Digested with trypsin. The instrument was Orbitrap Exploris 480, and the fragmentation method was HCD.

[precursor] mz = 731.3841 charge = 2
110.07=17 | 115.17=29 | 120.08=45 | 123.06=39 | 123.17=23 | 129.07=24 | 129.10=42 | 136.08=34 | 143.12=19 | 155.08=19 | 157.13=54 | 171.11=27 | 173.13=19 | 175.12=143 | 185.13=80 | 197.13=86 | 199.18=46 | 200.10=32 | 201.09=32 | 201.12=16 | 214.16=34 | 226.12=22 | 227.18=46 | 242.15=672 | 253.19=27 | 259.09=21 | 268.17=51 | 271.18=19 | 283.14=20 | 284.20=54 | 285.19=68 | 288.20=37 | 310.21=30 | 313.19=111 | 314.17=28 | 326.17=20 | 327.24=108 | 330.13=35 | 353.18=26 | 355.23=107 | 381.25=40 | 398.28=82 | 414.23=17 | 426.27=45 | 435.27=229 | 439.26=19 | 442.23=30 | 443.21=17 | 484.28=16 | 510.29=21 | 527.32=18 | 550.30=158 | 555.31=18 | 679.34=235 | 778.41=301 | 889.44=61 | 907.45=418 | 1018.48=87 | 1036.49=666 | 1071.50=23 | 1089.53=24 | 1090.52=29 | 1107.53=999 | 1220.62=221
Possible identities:
* AGLLAEEVEDFLR, 99%
Mods: none; Formula: C65H104N16O22; Calculated monoisotopic mass: 1460.7511 Da; Precursor mass error: +1.7 ppm
Peak identities: 120.08 is imm. F | 129.07 is b_2 | 143.12 is internal GL-CO | 157.13 is internal LA-CO | 171.11 is internal GL | 175.12 is y_1 | 185.13 is internal LA | 199.18 is internal LL-CO | 201.09 is internal AE | 214.16 is a_3 | 227.18 is internal LL | 242.15 is b_3 | 259.09 is internal EE | 271.18 is y_2-NH3 | 284.20 is internal GLL | 288.20 is y_2 | 314.17 is internal LAE | 327.24 is a_4 | 330.13 is internal AEE | 355.23 is b_4 | 398.28 is a_5 | 426.27 is b_5 | 435.27 is y_3 | 443.21 is internal LAEE | 527.32 is a_6 | 550.30 is y_4 | 555.31 is b_6 | 679.34 is y_5 | 778.41 is y_6 | 889.44 is y_7-H2O | 907.45 is y_7 | 1018.48 is y_8-H2O | 1036.49 is y_8 | 1089.53 is y_9-H2O | 1107.53 is y_9 | 1220.62 is y_10